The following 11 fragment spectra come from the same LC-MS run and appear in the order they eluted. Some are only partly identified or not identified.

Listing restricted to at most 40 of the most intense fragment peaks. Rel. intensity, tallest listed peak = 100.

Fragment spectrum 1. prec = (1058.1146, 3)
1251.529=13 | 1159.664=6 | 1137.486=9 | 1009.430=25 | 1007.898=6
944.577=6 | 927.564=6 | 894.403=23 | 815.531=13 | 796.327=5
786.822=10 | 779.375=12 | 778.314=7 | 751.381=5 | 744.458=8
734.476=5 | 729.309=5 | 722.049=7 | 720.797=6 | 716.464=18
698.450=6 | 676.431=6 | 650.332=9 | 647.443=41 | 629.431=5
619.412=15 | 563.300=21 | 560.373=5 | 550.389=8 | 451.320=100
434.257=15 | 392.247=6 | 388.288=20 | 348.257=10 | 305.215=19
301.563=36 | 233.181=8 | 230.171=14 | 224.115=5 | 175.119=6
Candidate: [TMTpro]-EESEDDQNHS[Phospho]DEDNTEVS[Phospho]PVK[TMTpro] with an M+1 precursor
Estimated confidence: almost certain
Assignments:
| m/z | ion |
|---|---|
| 451.320 | y1 |
| 550.389 | y2 |
| 647.443 | y3 |
| 434.257 | b1 |
| 563.300 | b2 |
| 650.332 | b3 |
| 779.375 | b4 |
| 894.403 | b5 |
| 1009.430 | b6 |
| 1137.486 | b7 |
| 1251.529 | b8 |
| 629.431 | y3-H2O |
| 716.464 | y4-H3PO4 |
| 815.531 | y5-H3PO4 |
| 944.577 | y6-H3PO4 |
| 1159.664 | y8-H3PO4 |
| 729.309 | b10-H3PO4(2+) |
| 786.822 | b11-H3PO4(2+) |
| 751.381 | a4 |
| 305.215 | tag ion |

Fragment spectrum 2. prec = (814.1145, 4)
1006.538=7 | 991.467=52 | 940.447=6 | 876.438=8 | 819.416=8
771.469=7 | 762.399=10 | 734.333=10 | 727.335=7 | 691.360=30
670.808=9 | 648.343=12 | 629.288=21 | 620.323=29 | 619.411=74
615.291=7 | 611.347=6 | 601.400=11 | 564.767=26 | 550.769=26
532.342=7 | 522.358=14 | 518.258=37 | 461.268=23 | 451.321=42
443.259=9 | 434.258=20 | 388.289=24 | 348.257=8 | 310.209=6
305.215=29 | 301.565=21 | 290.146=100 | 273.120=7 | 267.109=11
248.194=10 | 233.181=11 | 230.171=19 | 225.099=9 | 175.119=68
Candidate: [TMTpro]-EGEAAGGDHET[Phospho]ESTSDK[TMTpro]ETDIDDR with an M+1 precursor
Estimated confidence: about even
Runners-up: [TMTpro]-EGEAAGGDHETES[Phospho]TSDK[TMTpro]ETDIDDR with an M+1 precursor - less likely; [TMTpro]-EGEAAGGDHETESTS[Phospho]DK[TMTpro]ETDIDDR with an M+1 precursor - less likely; [TMTpro]-EGEAAGGDHETEST[Phospho]SDK[TMTpro]ETDIDDR with an M+1 precursor - less likely
Assignments under the best match:
| m/z | ion |
|---|---|
| 175.119 | y1 |
| 290.146 | y2 |
| 518.258 | y4 |
| 734.333 | y6 |
| 648.343 | y8(2+) |
| 434.258 | b1 |
| 620.323 | b3 |
| 691.360 | b4 |
| 762.399 | b5 |
| 819.416 | b6 |
| 876.438 | b7 |
| 991.467 | b8 |
| 564.767 | b9(2+) |
| 629.288 | b10(2+) |
| 273.120 | y2-NH3 |
| 670.808 | b11-H3PO4(2+) |
| 267.109 | int(HE) |
| 305.215 | tag ion |

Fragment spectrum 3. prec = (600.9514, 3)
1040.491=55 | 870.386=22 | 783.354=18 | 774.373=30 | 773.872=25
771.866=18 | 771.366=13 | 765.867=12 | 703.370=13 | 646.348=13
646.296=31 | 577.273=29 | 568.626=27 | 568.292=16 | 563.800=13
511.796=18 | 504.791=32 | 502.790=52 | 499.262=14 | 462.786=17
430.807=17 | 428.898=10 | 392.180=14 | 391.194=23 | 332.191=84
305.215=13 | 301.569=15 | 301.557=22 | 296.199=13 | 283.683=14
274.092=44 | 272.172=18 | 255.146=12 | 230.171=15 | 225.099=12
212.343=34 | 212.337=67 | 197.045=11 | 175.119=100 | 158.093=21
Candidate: no reliable match

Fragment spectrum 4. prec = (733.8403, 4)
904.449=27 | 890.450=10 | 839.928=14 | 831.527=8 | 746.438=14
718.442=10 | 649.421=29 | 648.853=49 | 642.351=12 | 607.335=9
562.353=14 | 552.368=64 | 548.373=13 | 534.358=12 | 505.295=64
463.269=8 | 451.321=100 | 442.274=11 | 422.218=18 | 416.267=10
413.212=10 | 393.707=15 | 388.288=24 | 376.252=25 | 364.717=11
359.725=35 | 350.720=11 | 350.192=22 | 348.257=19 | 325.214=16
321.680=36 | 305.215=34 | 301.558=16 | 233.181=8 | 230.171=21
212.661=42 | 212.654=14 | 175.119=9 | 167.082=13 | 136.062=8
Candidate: [TMTpro]-AEHGSGLTRT[Phospho]PSS[Phospho]EEIS[Phospho]PTK[TMTpro]
Estimated confidence: about even
Runners-up: [TMTpro]-AEHGSGLTRT[Phospho]PS[Phospho]SEEIS[Phospho]PTK[TMTpro] - about even
Assignments under the best match:
| m/z | ion |
|---|---|
| 451.321 | y1 |
| 552.368 | y2 |
| 649.421 | y3 |
| 325.214 | y3(2+) |
| 376.252 | b1 |
| 505.295 | b2 |
| 642.351 | b3 |
| 321.680 | b3(2+) |
| 350.192 | b4(2+) |
| 393.707 | b5(2+) |
| 422.218 | b6(2+) |
| 607.335 | b9(2+) |
| 534.358 | y2-H2O |
| 718.442 | y4-H3PO4 |
| 359.725 | y4-H3PO4(2+) |
| 831.527 | y5-H3PO4 |
| 416.267 | y5-H3PO4(2+) |
| 413.212 | b6-H2O(2+) |
| 648.853 | b10-H3PO4(2+) |
| 348.257 | a1 |
| 305.215 | tag ion |

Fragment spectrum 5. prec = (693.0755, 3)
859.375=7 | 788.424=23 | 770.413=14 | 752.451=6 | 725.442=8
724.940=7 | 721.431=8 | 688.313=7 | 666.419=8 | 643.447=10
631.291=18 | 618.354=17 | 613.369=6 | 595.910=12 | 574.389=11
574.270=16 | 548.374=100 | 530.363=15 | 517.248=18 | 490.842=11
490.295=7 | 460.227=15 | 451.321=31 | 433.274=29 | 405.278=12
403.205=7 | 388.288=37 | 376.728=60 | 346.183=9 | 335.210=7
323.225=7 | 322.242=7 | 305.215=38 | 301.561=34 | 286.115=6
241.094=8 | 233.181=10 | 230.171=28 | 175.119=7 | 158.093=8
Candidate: [TMTpro]-QGQTS[Phospho]PIK[TMTpro]PK[TMTpro] with an M+1 precursor
Estimated confidence: more likely than not
Runners-up: [TMTpro]-QGQT[Phospho]SPIK[TMTpro]PK[TMTpro] with an M+1 precursor - less likely
Assignments under the best match:
| m/z | ion |
|---|---|
| 451.321 | y1 |
| 548.374 | y2 |
| 490.842 | y3(2+) |
| 595.910 | y5(2+) |
| 433.274 | b1 |
| 490.295 | b2 |
| 618.354 | b3 |
| 530.363 | y2-H2O |
| 788.424 | b5-H3PO4 |
| 405.278 | a1 |
| 643.447 | int(PIK[TMTpro]) |
| 305.215 | tag ion |

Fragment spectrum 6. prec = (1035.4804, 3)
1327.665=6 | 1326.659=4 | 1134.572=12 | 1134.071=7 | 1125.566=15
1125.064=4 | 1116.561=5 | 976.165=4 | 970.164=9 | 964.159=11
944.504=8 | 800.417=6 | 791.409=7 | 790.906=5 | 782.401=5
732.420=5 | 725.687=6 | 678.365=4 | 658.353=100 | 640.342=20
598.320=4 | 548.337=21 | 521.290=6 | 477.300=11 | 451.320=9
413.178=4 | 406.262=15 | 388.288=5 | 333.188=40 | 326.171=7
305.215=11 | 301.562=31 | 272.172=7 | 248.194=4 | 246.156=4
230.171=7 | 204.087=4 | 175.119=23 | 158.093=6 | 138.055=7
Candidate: [TMTpro]-TAAPSPDRRDS[Phospho]AS[Phospho]PGAASGLDPLDSAR with an M+2 precursor
Estimated confidence: more likely than not
Runners-up: [TMTpro]-TAAPSPDRRDSAS[Phospho]PGAAS[Phospho]GLDPLDSAR with an M+2 precursor - less likely
Assignments under the best match:
| m/z | ion |
|---|---|
| 175.119 | y1 |
| 246.156 | y2 |
| 333.188 | y3 |
| 658.353 | y6 |
| 1326.659 | y14 |
| 406.262 | b1 |
| 477.300 | b2 |
| 548.337 | b3 |
| 732.420 | b5 |
| 944.504 | b7 |
| 158.093 | y1-NH3 |
| 640.342 | y6-H2O |
| 326.171 | int(LDP) |
| 305.215 | tag ion |
| 1327.665 | y14 13C |

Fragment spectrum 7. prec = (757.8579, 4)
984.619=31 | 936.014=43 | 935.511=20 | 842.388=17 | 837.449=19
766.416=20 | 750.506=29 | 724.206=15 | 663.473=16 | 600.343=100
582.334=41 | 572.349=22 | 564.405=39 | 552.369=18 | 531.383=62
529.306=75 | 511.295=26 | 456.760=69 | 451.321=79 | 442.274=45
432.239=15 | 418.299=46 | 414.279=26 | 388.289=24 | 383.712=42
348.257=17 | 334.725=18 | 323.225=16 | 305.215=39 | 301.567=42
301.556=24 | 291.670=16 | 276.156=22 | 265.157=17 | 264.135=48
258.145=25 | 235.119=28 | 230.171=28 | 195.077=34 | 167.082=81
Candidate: no peptide assigned

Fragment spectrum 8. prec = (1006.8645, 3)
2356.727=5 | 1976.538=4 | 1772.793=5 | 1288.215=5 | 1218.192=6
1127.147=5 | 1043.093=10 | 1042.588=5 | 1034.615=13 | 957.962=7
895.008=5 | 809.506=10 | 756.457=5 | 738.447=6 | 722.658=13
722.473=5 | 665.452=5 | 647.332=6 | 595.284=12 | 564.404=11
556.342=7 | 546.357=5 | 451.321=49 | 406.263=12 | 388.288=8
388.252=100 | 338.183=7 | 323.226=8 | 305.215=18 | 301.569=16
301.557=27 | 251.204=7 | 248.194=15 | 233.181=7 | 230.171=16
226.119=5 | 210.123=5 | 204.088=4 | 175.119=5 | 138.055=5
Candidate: [TMTpro]-T[Phospho]PALS[Phospho]PQRPLTTQQPQSGTLK[TMTpro] with an M+1 precursor
Estimated confidence: less likely
Runners-up: [TMTpro]-TPALS[Phospho]PQRPLTT[Phospho]QQPQSGTLK[TMTpro] with an M+1 precursor - less likely; [TMTpro]-TPALS[Phospho]PQRPLT[Phospho]TQQPQSGTLK[TMTpro] with an M+1 precursor - less likely; [TMTpro]-T[Phospho]PALSPQRPLTT[Phospho]QQPQSGTLK[TMTpro] with an M+1 precursor - less likely
Assignments under the best match:
| m/z | ion |
|---|---|
| 451.321 | y1 |
| 564.404 | y2 |
| 665.452 | y3 |
| 722.473 | y4 |
| 809.506 | y5 |
| 1034.615 | y7 |
| 1042.588 | y16(2+) |
| 556.342 | b3-H3PO4 |
| 305.215 | tag ion |
| 1043.093 | y16(2+) 13C |

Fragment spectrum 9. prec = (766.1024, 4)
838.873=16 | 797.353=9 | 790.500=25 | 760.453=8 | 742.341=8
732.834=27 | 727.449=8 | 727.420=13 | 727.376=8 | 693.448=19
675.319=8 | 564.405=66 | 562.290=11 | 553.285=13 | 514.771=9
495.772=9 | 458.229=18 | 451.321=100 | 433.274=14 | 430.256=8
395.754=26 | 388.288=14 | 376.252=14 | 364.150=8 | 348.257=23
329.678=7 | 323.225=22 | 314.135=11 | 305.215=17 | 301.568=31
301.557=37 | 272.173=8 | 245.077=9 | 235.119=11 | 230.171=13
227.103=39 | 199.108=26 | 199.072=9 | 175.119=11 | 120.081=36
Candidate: [TMTpro]-RHS[Phospho]WHDEDDETFDESPELK[TMTpro] with an M+1 precursor
Estimated confidence: highly likely
Assignments:
| m/z | ion |
|---|---|
| 451.321 | y1 |
| 564.405 | y2 |
| 693.448 | y3 |
| 790.500 | y4 |
| 395.754 | y4(2+) |
| 495.772 | b5-H3PO4(2+) |
| 553.285 | b6-H3PO4(2+) |
| 675.319 | b8-H3PO4(2+) |
| 732.834 | b9-H3PO4(2+) |
| 797.353 | b10-H3PO4(2+) |
| 199.108 | int(PE-CO) |
| 227.103 | int(PE) |
| 245.077 | int(DE) |
| 314.135 | int(ESP) |
| 364.150 | int(TFD) |
| 120.081 | imm(F) |
| 305.215 | tag ion |

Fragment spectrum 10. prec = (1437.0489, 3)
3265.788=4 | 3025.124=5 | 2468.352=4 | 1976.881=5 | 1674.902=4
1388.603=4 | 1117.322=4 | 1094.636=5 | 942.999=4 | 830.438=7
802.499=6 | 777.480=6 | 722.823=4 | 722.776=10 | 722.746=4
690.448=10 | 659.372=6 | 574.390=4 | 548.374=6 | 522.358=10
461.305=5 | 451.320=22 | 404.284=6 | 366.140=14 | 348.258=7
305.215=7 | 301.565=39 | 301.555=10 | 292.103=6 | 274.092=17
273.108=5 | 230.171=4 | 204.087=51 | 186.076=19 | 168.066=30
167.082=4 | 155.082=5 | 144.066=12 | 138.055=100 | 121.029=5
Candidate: [TMTpro]-VGIVEPSSATSGDSDDAAPSSSSILSST[Phospho]PPSASTSPAAK[TMTpro] with an M+2 precursor
Estimated confidence: less likely
Runners-up: [TMTpro]-VGIVEPSSATSGDSDDAAPSSSSILSS[Phospho]TPPSASTSPAAK[TMTpro] with an M+2 precursor - less likely; [TMTpro]-VGIVEPSSATSGDSDDAAPSSSSILS[Phospho]STPPSASTSPAAK[TMTpro] with an M+2 precursor - less likely
Assignments under the best match:
| m/z | ion |
|---|---|
| 451.320 | y1 |
| 522.358 | y2 |
| 690.448 | y4 |
| 777.480 | y5 |
| 659.372 | y11(2+) |
| 404.284 | b1 |
| 461.305 | b2 |
| 574.390 | b3 |
| 802.499 | b5 |
| 305.215 | tag ion |

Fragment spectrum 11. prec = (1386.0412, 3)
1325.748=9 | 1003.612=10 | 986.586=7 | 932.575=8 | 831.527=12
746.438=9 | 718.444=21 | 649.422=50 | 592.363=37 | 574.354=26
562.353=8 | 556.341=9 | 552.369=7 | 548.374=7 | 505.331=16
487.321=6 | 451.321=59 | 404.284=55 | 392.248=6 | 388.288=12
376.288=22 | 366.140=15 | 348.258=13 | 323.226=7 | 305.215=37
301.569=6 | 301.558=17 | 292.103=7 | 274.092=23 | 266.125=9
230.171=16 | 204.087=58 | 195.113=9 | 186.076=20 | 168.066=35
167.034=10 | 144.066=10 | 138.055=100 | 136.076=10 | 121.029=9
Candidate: [TMTpro]-VTSPPTVQSTISSS[Phospho]PIHQLSSTIGTYATLS[Phospho]PTK[TMTpro] with an M+1 precursor
Estimated confidence: less likely
Runners-up: [TMTpro]-VTSPPTVQS[Phospho]TISSSPIHQLSSTIGTYATLS[Phospho]PTK[TMTpro] with an M+1 precursor - less likely; [TMTpro]-VTSPPTVQSTISSSPIHQLS[Phospho]STIGTYATLS[Phospho]PTK[TMTpro] with an M+1 precursor - less likely; [TMTpro]-VTSPPTVQSTISSSPIHQLSS[Phospho]TIGTYATLS[Phospho]PTK[TMTpro] with an M+1 precursor - less likely
Assignments under the best match:
| m/z | ion |
|---|---|
| 451.321 | y1 |
| 552.369 | y2 |
| 649.422 | y3 |
| 404.284 | b1 |
| 505.331 | b2 |
| 592.363 | b3 |
| 986.586 | b7 |
| 718.444 | y4-H3PO4 |
| 831.527 | y5-H3PO4 |
| 932.575 | y6-H3PO4 |
| 1003.612 | y7-H3PO4 |
| 487.321 | b2-H2O |
| 574.354 | b3-H2O |
| 376.288 | a1 |
| 195.113 | int(PP) |
| 266.125 | int(HQ) |
| 136.076 | imm(Y) |
| 305.215 | tag ion |

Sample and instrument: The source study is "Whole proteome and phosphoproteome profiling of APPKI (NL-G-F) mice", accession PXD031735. Sample species: Mus musculus. Experimental condition: material: brain. Proteins were cut into peptides with trypsin. MS instrument: Q Exactive HF | fragmentation: HCD.